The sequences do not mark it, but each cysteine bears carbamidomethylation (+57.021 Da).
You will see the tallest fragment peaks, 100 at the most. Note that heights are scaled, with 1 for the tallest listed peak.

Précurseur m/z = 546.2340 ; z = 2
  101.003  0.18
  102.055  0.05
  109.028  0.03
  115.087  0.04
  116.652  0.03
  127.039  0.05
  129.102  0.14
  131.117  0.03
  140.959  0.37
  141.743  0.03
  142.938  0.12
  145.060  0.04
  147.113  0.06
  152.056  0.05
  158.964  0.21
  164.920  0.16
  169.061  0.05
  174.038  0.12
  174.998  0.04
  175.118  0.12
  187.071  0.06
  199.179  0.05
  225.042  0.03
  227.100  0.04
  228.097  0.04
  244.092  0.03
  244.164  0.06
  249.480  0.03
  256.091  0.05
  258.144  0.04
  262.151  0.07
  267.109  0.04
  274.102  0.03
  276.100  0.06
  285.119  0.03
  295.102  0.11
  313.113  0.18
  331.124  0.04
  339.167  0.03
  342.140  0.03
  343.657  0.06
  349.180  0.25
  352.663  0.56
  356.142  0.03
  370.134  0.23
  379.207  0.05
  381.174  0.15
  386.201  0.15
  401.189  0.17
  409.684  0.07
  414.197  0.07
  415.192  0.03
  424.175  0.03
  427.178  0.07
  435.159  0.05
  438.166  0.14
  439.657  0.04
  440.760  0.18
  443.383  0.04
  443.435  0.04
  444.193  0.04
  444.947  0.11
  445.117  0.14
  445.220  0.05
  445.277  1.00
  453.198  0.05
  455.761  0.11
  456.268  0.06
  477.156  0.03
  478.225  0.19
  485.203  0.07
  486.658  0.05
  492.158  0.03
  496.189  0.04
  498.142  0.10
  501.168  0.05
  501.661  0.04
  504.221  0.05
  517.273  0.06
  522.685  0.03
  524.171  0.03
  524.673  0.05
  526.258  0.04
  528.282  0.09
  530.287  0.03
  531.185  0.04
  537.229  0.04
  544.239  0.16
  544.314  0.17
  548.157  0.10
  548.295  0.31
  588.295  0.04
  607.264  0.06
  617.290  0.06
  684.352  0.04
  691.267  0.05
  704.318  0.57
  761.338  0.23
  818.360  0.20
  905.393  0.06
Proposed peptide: EGSGGPQ[Deamidated]ESSR (very high, 99%)
Elemental formula: C41H66N14O21
Calculated mass: 1090.4527 Da
Intensity explained: 34%
Bonds covered: 9 of 10
Source protein: Serine/threonine-protein kinase PAK 4 (PAK4, O96013)
Taxon: Homo sapiens
Residues the ladder does not order: E1-G2
Matched peaks:
  175.118 y1 +R
  262.151 y2 +S
  349.180 y3 +S
  478.225 y4 +E
  607.264 y5 +Q[Deamidated]
  704.318 y6 +P
  352.663 y6 2+
  761.338 y7 +G
  381.174 y7 2+
  818.360 y8 +G
  409.684 y8 2+
  905.393 y9 +S
  453.198 y9 2+
  187.071 b2 +EG
  274.102 b3 +S
  331.124 b4 +G
  343.657 y6-H2O 2+
  444.193 y9-H2O 2+
  169.061 b2-H2O
  256.091 b3-H2O
  313.113 b4-H2O
  370.134 b5-H2O
  102.055 a1
  537.229 parent-H2O 2+
  356.142 internal PQ[Deamidated]E

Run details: The sample under study is from Homo sapiens. The sample: extract: multidrug inhibitor bead kinase enrichment; method: 2 m monolithic silica-C18 column, Q Exactive. Protease: trypsin. Dissociation method: HCD.